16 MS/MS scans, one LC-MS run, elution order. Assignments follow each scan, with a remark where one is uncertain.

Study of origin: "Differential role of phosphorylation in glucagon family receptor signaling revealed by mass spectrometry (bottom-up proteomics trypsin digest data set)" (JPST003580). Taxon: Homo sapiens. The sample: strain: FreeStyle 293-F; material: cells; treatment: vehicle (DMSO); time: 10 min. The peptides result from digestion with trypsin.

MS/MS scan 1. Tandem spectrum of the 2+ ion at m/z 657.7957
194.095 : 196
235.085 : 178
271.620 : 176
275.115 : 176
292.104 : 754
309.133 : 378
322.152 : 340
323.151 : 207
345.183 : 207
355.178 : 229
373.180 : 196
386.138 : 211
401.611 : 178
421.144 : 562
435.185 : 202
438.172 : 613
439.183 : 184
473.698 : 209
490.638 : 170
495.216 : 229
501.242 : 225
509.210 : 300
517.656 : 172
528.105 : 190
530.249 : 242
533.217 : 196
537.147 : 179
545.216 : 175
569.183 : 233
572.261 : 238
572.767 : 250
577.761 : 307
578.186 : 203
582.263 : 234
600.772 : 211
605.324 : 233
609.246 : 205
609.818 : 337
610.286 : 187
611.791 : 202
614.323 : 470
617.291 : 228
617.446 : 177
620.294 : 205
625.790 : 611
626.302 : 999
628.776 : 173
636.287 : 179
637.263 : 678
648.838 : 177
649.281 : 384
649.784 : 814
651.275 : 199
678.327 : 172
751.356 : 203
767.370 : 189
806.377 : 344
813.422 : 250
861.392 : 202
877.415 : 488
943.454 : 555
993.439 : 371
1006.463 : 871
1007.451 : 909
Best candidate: NH[Carbamidomethyl]EAQIQDM[Oxidation]R, 40%; [Carbamidomethyl]-NHEAQIQDM[Oxidation]R, 30%; other, 30%
Fragment ions (first sequence): 292.104 b2-NH3 | 309.133 b2 | 322.152 y2 | 373.180 y3-CH4SO | 421.144 b3-NH3 | 438.172 b3 | 495.216 y8-NH3^2 | 501.242 y4-CH4SO | 509.210 b4 | 600.772 y9^2 | 614.323 y5-CH4SO | 637.263 b5 | 649.281 precursor-NH3^2 | 678.327 y5 | 806.377 y6 | 813.422 y7-CH4SO | 861.392 b7-NH3 | 877.415 y7 | 993.439 b8 | 1006.463 y8

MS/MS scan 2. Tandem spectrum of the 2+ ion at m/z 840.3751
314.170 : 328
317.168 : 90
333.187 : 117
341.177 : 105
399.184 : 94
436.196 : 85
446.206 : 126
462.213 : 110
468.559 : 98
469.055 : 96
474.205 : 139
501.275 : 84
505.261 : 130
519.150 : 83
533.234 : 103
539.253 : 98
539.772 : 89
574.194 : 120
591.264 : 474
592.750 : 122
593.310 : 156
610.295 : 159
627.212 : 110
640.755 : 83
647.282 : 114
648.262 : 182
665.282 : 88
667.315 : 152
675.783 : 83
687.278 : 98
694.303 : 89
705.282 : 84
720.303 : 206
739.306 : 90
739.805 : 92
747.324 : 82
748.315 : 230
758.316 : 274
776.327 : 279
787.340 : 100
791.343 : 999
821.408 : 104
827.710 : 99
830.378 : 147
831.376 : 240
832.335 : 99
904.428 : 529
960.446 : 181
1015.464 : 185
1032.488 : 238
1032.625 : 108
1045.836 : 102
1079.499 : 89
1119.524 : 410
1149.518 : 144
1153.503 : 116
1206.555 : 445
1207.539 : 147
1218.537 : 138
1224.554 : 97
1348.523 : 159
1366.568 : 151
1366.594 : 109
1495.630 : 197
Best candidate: IAEC[Carbamidomethyl]SSQLAEEE[Carbamidomethyl]EK, 35%; IAEC[Carbamidomethyl]SSQLAEEEE[Carbamidomethyl]K, 30%; IAEC[Carbamidomethyl]SSQLAEE[Carbamidomethyl]EEK, 5%; other, 30%
Fragment ions (first sequence): 314.170 b3 | 446.206 a4 | 462.213 y3 | 474.205 b4 | 591.264 y4 | 648.262 b6 | 720.303 y5 | 739.306 y12-H2O^2 | 739.805 y12-NH3^2 | 748.315 y12^2 | 758.316 b7-H2O | 776.327 b7 | 791.343 y6 | 831.376 precursor-H2O^2 | 904.428 y7 | 960.446 b9 | 1015.464 y8-NH3 | 1032.488 y8 | 1119.524 y9 | 1206.555 y10 | 1218.537 b11 | 1366.568 y11 | 1495.630 y12

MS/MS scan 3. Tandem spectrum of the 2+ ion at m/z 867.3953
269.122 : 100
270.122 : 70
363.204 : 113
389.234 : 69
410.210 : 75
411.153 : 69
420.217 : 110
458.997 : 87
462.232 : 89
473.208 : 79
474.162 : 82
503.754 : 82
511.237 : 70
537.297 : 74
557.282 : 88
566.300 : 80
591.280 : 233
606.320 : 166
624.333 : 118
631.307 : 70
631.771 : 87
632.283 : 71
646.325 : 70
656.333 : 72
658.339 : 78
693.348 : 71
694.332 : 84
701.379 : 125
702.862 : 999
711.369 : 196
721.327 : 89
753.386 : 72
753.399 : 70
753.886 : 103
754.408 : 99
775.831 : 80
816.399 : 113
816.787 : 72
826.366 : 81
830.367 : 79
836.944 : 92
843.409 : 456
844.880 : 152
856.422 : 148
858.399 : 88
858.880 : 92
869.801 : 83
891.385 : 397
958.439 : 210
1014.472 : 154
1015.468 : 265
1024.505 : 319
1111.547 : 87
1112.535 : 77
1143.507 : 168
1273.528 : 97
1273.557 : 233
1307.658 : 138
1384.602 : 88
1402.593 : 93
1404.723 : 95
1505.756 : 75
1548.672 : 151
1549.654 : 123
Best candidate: [Carbamidomethyl]-KFEEEGNPYYSSAR, 25%; K[Carbamidomethyl]FEEEGNPYYSSAR, 10%; other, 65%
Fragment ions (first sequence): 420.217 y4 | 462.232 b3 | 591.280 b4 | 826.366 y7-NH3 | 843.409 y7 | 858.399 precursor-H2O^2 | 858.880 precursor-NH3^2 | 891.385 b7 | 1014.472 y9 | 1143.507 y10 | 1548.672 y13

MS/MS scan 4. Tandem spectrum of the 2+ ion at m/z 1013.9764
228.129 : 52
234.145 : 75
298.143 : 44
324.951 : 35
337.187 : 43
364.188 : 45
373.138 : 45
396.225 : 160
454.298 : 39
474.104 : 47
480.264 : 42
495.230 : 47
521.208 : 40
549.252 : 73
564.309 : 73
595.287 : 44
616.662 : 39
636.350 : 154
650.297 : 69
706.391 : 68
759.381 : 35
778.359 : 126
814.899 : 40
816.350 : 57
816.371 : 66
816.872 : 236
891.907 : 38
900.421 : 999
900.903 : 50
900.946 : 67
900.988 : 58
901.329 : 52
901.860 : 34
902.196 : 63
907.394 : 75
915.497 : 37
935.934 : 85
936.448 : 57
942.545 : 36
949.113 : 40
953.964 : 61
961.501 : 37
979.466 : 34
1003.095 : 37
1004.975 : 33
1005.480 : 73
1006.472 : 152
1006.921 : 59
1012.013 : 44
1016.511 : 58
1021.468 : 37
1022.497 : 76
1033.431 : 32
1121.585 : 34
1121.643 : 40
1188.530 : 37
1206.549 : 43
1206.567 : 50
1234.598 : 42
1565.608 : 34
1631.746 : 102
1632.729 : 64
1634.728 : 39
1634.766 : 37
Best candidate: [Carbamidomethyl]-VAPAPAAADAEVEQTDAESK, 90%
Formula: C84H135N23O35
Calculated mass: 2025.9491 Da
Mass error: -5.3 ppm
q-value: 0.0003
Protein match: A-kinase anchor protein 8 (AKAP8, O43823)
Organism: Homo sapiens
Fragment ions: 234.145 y2 | 337.187 APAP internal | 396.225 b4 | 549.252 y5 | 564.309 b6 | 650.297 y6 | 706.391 b8 | 778.359 y7 | 816.371 y16^2 | 891.907 y18-NH3^2 | 900.421 y18^2 | 907.394 y8 | 935.934 y19^2 | 1004.975 precursor-H2O^2 | 1005.480 precursor-NH3^2 | 1006.472 y9 | 1188.530 y11-H2O | 1206.549 y11 | 1631.746 y16

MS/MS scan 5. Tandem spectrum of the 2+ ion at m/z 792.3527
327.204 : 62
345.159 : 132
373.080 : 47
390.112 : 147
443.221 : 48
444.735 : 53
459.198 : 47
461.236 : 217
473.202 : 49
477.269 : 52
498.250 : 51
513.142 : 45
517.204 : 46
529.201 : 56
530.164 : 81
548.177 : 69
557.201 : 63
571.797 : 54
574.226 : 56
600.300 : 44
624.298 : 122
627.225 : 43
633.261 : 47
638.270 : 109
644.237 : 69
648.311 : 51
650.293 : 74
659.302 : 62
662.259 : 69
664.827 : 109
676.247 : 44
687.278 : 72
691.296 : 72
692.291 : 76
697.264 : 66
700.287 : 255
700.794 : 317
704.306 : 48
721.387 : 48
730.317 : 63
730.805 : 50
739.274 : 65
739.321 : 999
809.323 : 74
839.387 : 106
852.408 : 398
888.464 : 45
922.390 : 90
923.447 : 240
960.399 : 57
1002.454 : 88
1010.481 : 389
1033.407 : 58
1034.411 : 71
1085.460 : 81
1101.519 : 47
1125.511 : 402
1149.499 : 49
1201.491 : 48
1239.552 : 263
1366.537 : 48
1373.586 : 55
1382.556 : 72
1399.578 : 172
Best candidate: ALC[Carbamidomethyl]NDSALDYNEAK, 99%
Formula: C65H102N18O26S
Calculated mass: 1582.6933 Da
Mass error: -1.6 ppm
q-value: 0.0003
Fragment ions: 345.159 b3 | 443.221 y4-H2O | 459.198 b4 | 461.236 y4 | 557.201 b5-NH3 | 574.226 b5 | 624.298 y5 | 644.237 b6-NH3 | 691.296 y12-H2O^2 | 700.287 y12^2 | 700.794 y12^2 isotope | 739.321 y6 | 852.408 y7 | 923.447 y8 | 960.399 b9 | 1010.481 y9 | 1125.511 y10 | 1239.552 y11 | 1366.537 b12 | 1382.556 y12-NH3 | 1399.578 y12

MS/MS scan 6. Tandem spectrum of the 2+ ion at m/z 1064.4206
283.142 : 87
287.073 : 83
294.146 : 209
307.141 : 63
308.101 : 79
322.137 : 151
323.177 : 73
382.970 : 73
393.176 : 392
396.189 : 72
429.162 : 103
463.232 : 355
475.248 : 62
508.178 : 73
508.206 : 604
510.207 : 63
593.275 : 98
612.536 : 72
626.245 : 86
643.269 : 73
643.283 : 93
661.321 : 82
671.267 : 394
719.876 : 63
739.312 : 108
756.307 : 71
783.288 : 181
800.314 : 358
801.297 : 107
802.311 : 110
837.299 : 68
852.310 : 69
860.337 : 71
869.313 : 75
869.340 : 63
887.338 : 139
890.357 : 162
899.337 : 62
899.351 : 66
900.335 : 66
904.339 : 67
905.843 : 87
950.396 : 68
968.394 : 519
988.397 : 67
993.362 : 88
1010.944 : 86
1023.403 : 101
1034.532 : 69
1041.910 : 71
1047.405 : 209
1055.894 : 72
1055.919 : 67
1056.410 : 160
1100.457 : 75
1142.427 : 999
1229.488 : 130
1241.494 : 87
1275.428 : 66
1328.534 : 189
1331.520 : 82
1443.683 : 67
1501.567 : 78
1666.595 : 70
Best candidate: [Carbamidomethyl]-TYADYESVNEC[Carbamidomethyl]M[Oxidation]EGVC[Carbamidomethyl]K, 75%; other, 25%
Fragment ions: 294.146 a2 | 307.141 y2 | 322.137 b2 | 393.176 b3 | 463.232 y4 | 508.206 b4 | 643.269 a5 | 671.267 b5 | 739.312 y6 | 800.314 b6 | 802.311 y13-NH3^2 | 869.340 b7-H2O | 887.338 b7 | 899.337 y7 | 900.335 y7 isotope | 968.394 b8-H2O | 1055.894 precursor-NH3^2 | 1100.457 b9 | 1142.427 y9 | 1229.488 b10 | 1241.494 y10 | 1328.534 y11

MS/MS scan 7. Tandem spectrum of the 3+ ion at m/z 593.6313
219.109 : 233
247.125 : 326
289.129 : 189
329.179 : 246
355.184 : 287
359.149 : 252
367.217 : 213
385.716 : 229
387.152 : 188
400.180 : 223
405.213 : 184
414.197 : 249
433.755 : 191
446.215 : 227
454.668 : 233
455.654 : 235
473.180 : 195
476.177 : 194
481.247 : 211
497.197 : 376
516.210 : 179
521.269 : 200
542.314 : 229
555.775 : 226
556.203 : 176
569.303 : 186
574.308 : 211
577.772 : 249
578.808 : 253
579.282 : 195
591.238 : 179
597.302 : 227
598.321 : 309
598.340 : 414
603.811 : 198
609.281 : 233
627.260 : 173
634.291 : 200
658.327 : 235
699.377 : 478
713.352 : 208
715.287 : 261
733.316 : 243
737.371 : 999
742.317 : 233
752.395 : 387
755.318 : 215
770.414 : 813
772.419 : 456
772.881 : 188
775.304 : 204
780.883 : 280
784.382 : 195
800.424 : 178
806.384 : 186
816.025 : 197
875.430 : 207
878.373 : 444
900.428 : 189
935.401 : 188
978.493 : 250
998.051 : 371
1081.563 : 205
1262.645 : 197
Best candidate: AFSPDSQYLATGTHVGK, 80%; other, 20%
Fragment ions: 219.109 b2 | 385.716 y8^2 | 387.152 SPDS internal | 405.213 QYL internal | 578.808 y11-H2O^2 | 591.238 PDSQY internal | 598.321 y6 | 699.377 y7 | 733.316 b7 | 737.371 y14^2 | 752.395 y8-H2O | 770.414 y8 | 780.883 y15^2 | 878.373 b8-H2O

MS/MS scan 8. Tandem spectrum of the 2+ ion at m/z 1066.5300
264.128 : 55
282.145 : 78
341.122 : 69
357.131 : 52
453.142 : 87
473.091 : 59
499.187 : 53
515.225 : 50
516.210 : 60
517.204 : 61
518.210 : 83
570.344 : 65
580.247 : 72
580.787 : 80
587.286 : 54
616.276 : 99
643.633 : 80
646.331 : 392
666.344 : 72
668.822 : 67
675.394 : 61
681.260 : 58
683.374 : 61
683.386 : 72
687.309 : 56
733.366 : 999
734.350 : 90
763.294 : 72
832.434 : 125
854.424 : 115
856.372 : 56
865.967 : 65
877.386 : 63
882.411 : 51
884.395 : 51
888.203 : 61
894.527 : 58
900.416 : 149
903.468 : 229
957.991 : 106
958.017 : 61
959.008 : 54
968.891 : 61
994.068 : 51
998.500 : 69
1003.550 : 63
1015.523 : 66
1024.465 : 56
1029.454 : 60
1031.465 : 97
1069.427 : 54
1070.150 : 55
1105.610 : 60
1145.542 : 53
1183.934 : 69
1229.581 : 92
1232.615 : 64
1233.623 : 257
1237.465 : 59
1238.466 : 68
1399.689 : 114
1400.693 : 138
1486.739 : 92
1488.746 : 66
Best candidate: GC[Carbamidomethyl]PTTVANVETVAVSPTIC[Carbamidomethyl]R, 99%
Formula: C88H150N26O31S2
Calculated mass: 2131.0402 Da
Mass error: +2.5 ppm
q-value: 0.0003
Protein match: NADH dehydrogenase [ubiquinone] flavoprotein 1, mitochondrial (NDUFV1, P49821)
Organism: Homo sapiens
Fragment ions: 517.204 b5 | 616.276 b6 | 646.331 y5 | 666.344 y12^2 | 687.309 b7 | 733.366 y6 | 832.434 y7 | 882.411 b9-H2O | 900.416 b9 | 903.468 y8 | 957.991 y18^2 | 1029.454 b10 | 1229.581 b12 | 1232.615 y11 | 1399.689 b14 | 1400.693 b14 isotope | 1486.739 b15

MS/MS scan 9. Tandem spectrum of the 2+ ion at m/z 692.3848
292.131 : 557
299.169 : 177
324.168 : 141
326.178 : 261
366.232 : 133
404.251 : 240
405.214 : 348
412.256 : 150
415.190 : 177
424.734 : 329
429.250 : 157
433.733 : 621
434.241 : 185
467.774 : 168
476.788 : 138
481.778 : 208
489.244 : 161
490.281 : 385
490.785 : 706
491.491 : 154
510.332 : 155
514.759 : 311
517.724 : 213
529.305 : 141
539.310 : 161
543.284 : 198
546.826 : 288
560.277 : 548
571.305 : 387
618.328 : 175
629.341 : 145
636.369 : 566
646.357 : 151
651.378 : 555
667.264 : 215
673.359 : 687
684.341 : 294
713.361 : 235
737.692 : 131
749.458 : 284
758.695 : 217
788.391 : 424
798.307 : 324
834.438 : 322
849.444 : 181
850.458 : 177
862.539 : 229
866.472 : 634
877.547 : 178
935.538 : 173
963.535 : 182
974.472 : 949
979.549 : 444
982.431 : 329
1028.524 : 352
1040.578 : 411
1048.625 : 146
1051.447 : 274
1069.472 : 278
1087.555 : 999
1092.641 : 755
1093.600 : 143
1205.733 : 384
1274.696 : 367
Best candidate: NTKPPLSQLLIC[Carbamidomethyl], 99%
Formula: C61H106N16O18S
Calculated mass: 1382.7592 Da
Mass error: -3.0 ppm
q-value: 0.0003
Protein match: Importin-9 (IPO9, Q96P70)
Organism: Homo sapiens
Fragment ions: 292.131 y2 | 326.178 b3-H2O | 405.214 y3 | 424.734 b8-H2O^2 | 433.733 b8^2 | 490.281 b9^2 | 546.826 b10^2 | 629.341 y5-NH3 | 636.369 PPLSQL internal | 646.357 y5 | 651.378 b6 | 849.444 b8-NH3 | 866.472 b8 | 979.549 b9 | 1040.578 y9 | 1092.641 b10 | 1205.733 b11

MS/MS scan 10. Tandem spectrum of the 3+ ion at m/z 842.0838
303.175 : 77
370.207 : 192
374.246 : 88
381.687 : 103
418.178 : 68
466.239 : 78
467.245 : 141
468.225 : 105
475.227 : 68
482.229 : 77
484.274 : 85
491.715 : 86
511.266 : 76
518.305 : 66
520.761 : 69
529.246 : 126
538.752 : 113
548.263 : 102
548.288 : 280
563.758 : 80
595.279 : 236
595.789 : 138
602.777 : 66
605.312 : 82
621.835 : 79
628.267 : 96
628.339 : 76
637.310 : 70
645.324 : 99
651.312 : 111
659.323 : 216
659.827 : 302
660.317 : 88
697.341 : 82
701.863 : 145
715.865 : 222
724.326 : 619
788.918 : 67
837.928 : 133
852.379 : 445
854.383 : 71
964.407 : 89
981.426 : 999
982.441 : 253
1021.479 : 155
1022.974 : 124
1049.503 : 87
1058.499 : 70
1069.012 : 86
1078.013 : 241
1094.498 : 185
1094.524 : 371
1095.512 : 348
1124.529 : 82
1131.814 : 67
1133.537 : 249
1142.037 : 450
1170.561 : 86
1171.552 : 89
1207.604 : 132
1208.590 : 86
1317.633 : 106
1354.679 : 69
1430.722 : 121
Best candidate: LQQLFNH[Carbamidomethyl]TMFILEQEEYQR, 50%; LQQLFNHTM[Carbamidomethyl]FILEQEEYQR, 20%; other, 30%
Fragment ions (first sequence): 303.175 y2 | 370.207 b3 | 374.246 FIL internal | 418.178 y6-NH3^2 | 466.239 y3 | 484.274 ILEQ internal | 511.266 b8-H2O^2 | 538.752 y8-H2O^2 | 595.279 y4 | 595.789 y9-NH3^2 | 659.323 b10^2 | 659.827 b10^2 isotope | 715.865 b11^2 | 724.326 y5 | 852.379 y6 | 964.407 y7-NH3 | 981.426 y7 | 1021.479 y15^2 | 1069.012 y16-H2O^2 | 1078.013 y16^2 | 1094.524 y8 | 1133.537 y17-NH3^2 | 1142.037 y17^2 | 1170.561 b9 | 1207.604 y9 | 1317.633 b10 | 1354.679 y10 | 1430.722 b11

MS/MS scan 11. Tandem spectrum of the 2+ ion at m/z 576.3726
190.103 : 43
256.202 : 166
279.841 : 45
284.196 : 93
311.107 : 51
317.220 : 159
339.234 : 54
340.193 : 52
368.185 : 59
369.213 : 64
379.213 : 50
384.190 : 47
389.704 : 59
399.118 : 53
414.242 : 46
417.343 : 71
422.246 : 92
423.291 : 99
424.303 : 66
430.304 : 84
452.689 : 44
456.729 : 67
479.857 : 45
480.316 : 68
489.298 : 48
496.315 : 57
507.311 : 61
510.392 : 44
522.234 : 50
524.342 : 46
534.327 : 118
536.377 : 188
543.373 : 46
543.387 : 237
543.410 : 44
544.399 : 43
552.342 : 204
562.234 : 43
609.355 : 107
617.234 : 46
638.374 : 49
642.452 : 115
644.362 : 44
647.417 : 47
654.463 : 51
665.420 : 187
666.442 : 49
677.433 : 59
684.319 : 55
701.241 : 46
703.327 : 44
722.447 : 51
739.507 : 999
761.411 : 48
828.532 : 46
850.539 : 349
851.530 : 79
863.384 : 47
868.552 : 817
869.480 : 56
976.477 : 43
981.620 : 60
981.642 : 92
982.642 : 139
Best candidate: [Carbamidomethyl]-LLEPVLLLGK, 85%; other, 15%
Formula: C55H98N12O14
Calculated mass: 1150.7325 Da
Mass error: -1.6 ppm
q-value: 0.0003
Protein match: Small ribosomal subunit protein uS9 (RPS16, P62249)
Organism: Homo sapiens
Fragment ions: 256.202 a2 | 284.196 b2 | 317.220 y3 | 430.304 y4 | 536.377 PVLLL internal | 543.387 y5 | 609.355 b5 | 642.452 y6 | 722.447 b6 | 739.507 y7 | 850.539 y8-H2O | 851.530 y8-NH3 | 868.552 y8 | 981.642 y9

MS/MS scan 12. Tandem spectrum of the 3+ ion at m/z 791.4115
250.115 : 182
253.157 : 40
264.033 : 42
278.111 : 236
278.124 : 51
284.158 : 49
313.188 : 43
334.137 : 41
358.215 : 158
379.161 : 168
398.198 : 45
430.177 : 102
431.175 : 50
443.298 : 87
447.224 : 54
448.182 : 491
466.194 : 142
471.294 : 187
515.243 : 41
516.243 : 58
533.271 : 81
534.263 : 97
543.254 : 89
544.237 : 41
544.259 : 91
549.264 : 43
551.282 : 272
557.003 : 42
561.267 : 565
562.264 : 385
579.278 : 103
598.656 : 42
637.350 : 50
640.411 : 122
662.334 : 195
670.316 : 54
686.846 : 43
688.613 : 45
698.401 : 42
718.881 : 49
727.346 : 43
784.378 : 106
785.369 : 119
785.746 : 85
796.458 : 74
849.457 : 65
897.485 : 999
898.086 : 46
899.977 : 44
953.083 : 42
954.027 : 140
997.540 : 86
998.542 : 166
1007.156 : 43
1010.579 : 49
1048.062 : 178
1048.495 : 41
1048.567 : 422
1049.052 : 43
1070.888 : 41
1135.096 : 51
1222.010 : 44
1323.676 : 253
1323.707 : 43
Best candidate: NYTSIPIFLPEVTIGAHQTDR, 90%
Formula: C107H166N28O33
Calculated mass: 2371.2172 Da
Mass error: -1.9 ppm
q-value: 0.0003
Protein match: NADH dehydrogenase [ubiquinone] 1 alpha subcomplex subunit 10, mitochondrial (NDUFA10, O95299)
Organism: Homo sapiens
Fragment ions: 250.115 a2 | 278.111 b2 | 358.215 PIF internal | 379.161 b3 | 448.182 b4-H2O | 466.194 b4 | 471.294 IPIF internal | 551.282 a5 | 561.267 b5-H2O | 579.278 b5 | 662.334 y12^2 | 718.881 y13^2 | 727.346 y6 | 784.378 y7 | 785.746 precursor-NH3^3 | 897.485 y16^2 | 954.027 y17^2 | 997.540 y18^2 | 1048.062 y19^2 | 1048.567 y19^2 isotope | 1323.676 y12

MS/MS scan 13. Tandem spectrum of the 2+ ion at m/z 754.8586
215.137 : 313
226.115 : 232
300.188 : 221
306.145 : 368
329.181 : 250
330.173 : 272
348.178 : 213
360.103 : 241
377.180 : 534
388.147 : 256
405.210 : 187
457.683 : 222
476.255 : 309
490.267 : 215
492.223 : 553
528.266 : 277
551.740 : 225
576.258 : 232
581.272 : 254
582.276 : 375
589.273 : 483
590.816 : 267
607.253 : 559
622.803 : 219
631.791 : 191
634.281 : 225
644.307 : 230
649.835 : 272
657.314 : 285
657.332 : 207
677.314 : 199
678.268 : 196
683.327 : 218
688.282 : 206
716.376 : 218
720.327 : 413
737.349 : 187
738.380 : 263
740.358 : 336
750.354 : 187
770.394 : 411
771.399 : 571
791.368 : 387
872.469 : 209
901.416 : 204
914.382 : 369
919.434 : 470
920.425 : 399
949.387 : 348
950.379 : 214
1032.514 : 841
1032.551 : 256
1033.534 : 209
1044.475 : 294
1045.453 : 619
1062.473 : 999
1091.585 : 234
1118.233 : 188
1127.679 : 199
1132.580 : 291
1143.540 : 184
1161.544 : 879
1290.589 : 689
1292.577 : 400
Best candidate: GVDNTFADELVELS, 80%; other, 20%
Fragment ions: 348.178 y3 | 634.281 b6 | 688.282 b7-NH3 | 949.387 b9 | 1044.475 b10-H2O | 1045.453 b10-NH3 | 1062.473 b10 | 1143.540 b11-H2O | 1161.544 b11 | 1290.589 b12

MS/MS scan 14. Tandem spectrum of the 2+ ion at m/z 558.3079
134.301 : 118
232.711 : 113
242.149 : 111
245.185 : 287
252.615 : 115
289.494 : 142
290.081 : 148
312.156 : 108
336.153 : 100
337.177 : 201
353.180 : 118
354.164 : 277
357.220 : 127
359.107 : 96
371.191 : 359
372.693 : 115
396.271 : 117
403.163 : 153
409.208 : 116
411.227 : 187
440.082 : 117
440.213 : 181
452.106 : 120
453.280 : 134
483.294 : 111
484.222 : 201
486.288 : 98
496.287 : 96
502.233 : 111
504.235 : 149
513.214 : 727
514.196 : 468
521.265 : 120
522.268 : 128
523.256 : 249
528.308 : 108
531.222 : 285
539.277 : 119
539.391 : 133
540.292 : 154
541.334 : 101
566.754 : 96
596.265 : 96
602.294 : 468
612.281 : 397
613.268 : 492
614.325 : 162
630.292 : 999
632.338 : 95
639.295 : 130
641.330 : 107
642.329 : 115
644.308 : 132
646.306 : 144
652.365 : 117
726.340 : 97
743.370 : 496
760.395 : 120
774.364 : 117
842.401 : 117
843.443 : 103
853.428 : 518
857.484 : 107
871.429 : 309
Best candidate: QLEC[Carbamidomethyl]VLQIL, 99%
Formula: C49H86N12O15S
Calculated mass: 1114.6056 Da
Mass error: -3.9 ppm
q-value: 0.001
Protein match: Protein MON2 homolog (MON2, Q7Z3U7)
Organism: Homo sapiens
Fragment ions: 242.149 b2 | 245.185 y2 | 290.081 EC[Carbamidomethyl] internal | 353.180 b3-H2O | 354.164 b3-NH3 | 371.191 b3 | 403.163 LEC[Carbamidomethyl] internal | 502.233 LEC[Carbamidomethyl]V internal | 513.214 b4-H2O | 514.196 b4-NH3 | 531.222 b4 | 602.294 a5 | 612.281 b5-H2O | 613.268 b5-NH3 | 630.292 b5 | 726.340 b6-NH3 | 743.370 b6 | 853.428 b7-H2O | 871.429 b7

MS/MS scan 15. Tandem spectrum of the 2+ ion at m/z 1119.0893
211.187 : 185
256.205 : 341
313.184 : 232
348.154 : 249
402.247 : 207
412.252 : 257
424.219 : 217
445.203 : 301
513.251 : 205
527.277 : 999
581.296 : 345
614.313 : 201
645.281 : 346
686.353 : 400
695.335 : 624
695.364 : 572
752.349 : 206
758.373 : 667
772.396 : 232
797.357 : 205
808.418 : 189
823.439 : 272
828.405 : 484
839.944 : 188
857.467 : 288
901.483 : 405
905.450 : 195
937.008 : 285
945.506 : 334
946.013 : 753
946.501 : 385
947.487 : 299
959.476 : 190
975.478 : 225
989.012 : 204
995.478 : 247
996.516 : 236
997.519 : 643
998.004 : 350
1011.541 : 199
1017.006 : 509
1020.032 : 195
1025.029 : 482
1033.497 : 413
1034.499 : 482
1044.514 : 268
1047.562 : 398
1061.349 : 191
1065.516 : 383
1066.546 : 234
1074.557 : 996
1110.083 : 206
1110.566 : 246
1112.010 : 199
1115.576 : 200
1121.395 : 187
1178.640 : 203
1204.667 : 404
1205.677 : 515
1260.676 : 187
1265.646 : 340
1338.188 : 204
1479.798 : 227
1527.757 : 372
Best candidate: FEAPEALFQPHLINVEGVGVA, 99%
Formula: C104H157N25O30
Calculated mass: 2236.1528 Da
Mass error: +5.0 ppm
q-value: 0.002
Protein match: Actin-related protein 2 (ACTR2, P61160)
Organism: Homo sapiens
Fragment ions: 313.184 GVGV internal | 348.154 b3 | 445.203 b4 | 645.281 b6 | 686.353 PEALFQ internal | 758.373 b7 | 857.467 y9 | 905.450 b8 | 937.008 y18-NH3^2 | 945.506 y18^2 | 996.516 b18^2 | 1025.029 b19^2 | 1033.497 b9 | 1034.499 b9 isotope | 1074.557 b20^2 | 1110.083 precursor-H2O^2 | 1110.566 precursor-NH3^2 | 1204.667 y12 | 1205.677 y12 isotope | 1479.798 y14

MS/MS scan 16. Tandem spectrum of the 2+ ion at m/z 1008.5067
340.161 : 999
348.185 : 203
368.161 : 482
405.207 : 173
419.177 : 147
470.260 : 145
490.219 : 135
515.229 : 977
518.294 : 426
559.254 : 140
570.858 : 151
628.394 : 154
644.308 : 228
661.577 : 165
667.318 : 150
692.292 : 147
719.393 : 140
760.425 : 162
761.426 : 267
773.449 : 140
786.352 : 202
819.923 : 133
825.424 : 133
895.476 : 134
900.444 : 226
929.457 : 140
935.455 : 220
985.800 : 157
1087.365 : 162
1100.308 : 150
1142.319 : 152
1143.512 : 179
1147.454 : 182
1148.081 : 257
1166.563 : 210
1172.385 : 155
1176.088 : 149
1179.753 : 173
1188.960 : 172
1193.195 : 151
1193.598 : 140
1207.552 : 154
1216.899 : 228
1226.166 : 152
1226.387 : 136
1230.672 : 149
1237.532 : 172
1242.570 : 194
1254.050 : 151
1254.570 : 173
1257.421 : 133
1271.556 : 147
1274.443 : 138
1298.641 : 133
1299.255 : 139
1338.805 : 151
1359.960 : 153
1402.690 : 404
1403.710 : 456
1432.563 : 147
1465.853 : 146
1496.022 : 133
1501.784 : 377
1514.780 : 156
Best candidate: [Carbamidomethyl]-FYFVGDEDLLEIIGNSK, 75%; other, 25%
Fragment ions: 340.161 a2 | 348.185 y3 | 368.161 b2 | 405.207 y4 | 515.229 b3 | 518.294 y5 | 760.425 y7 | 786.352 b6 | 1143.512 b9 | 1230.672 y11 | 1402.690 y13 | 1501.784 y14